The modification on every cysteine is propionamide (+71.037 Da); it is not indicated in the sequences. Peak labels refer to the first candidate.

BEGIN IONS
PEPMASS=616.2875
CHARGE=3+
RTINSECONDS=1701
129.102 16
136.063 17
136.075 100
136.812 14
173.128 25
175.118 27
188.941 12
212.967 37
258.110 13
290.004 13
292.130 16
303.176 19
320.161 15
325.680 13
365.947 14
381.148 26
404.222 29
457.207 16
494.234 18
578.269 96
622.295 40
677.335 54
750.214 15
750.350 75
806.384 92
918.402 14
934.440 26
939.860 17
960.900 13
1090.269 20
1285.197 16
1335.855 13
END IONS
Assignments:
- y1 +R, 175.118
- y2 +Q, 303.176
- y3 +T, 404.222
- y4 +C, 578.269
- y5 +V, 677.335
- y6 +E, 806.384
- y7 +Q, 934.440
- b3 +NEH, 381.148
- b4 +L, 494.234
- b5 +Q, 622.295
- b6 +Q, 750.350
- b7(2+) +Y, 457.207
- int. QY, 292.130
- immonium Y, 136.075
Peptide: NEHLQQYQEVCTQR
Probability correct: 0.99
Competing matches: none close
Modifications: only the fixed ones | Mass error: -1.1 ppm | Backbone bonds with an ion: 11 of 13 | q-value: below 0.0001 | From protein: peptidylprolyl isomerase (FKBP15, A0AAA9TG77) | Protein positions: 818-831 | Precursor neutral mass: 1845.841 Da

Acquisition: The sample was sourced from Bos taurus. Recorded for this sample: strain: German Holstein; material: kidney cortex and medulla; medium: total mixed ration, 15% crude protein. The enzyme used for digestion was trypsin. Instrument = Q Exactive HF.